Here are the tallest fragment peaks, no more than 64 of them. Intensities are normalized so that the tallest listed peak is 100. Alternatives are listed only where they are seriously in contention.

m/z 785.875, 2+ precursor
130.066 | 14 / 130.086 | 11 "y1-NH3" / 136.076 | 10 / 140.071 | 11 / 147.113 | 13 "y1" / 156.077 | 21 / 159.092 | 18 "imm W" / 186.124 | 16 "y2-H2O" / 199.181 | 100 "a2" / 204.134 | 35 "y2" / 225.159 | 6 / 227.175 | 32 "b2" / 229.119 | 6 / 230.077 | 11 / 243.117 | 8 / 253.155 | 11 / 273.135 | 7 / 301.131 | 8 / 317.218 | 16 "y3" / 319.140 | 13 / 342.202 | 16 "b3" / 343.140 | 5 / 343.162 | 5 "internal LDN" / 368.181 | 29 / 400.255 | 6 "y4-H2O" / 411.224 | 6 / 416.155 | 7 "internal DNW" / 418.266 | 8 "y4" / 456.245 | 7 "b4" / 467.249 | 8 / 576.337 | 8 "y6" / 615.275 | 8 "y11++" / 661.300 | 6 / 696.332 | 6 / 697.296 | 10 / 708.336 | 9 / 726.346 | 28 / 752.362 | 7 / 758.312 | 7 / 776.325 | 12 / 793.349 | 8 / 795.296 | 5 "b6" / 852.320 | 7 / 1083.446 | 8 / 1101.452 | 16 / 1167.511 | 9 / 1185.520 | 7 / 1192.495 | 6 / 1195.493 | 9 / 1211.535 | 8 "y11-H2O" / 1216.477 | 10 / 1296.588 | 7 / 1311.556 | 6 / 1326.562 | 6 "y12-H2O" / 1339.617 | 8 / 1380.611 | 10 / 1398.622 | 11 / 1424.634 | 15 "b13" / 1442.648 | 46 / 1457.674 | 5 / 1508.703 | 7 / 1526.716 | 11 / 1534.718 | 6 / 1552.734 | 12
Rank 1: LLDNWDSLGTTLGK with a calcium ion in place of two protons (+37.947 Da) (unlocalised)
Certainty: 90%
Protein: Apolipoprotein A-I (APOA1, A0A9L0RR06)
Protein positions: 69-82
Taxon: Equus caballus

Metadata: The material is from Equus caballus. Sample details: material: synovial fluid; health: osteochondrosis; extract: ProteoMiner low-abundance protein enrichment, on-bead tryptic digest. Proteins were subjected to digestion with trypsin. Mass spectrometer used: Q Exactive.